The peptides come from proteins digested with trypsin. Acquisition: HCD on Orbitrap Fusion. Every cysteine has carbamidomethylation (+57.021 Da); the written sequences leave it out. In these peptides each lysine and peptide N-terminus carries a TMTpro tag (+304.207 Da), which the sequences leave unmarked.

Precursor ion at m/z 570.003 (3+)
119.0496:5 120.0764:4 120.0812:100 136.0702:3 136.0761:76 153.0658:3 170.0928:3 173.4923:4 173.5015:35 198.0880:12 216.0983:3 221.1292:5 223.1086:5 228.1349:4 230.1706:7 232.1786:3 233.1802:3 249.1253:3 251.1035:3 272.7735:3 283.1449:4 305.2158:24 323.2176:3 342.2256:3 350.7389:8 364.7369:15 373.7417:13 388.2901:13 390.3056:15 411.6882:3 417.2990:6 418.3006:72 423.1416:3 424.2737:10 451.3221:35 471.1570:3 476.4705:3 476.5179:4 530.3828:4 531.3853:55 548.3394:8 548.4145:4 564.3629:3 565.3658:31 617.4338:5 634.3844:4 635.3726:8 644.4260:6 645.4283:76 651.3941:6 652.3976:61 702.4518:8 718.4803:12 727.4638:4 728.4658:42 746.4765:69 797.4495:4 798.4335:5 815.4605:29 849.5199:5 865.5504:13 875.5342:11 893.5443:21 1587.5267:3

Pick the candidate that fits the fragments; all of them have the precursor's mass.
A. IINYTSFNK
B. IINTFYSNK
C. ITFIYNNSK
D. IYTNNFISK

B fits best. The b and y ions that match come to 5 for A, 9 for B, 3 for C and 2 for D.

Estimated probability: 0.99
Interpreted peaks:
ion	m/z
imm F	120.0812
imm Y	136.0761
b3	645.4283
b1	418.3006
b4	746.4765
y3	652.3976
b2	531.3853
b4-H2O	728.4658
y1	451.3221
y2	565.3658
y4	815.4605
intact tag	305.2158
b5	893.5443
a1	390.3056
a5	865.5504
a4	718.4803
int NT-H2O	198.0880
b5-H2O	875.5342
y2-NH3	548.3394
y3-NH3	635.3726
y4-NH3	798.4335
a3	617.4338
int TF-CO	221.1292
int YS-CO	223.1086
int IN	228.1349
y3-H2O	634.3844
y4-H2O	797.4495
int YS	251.1035
int NT	216.0983
int TF	249.1253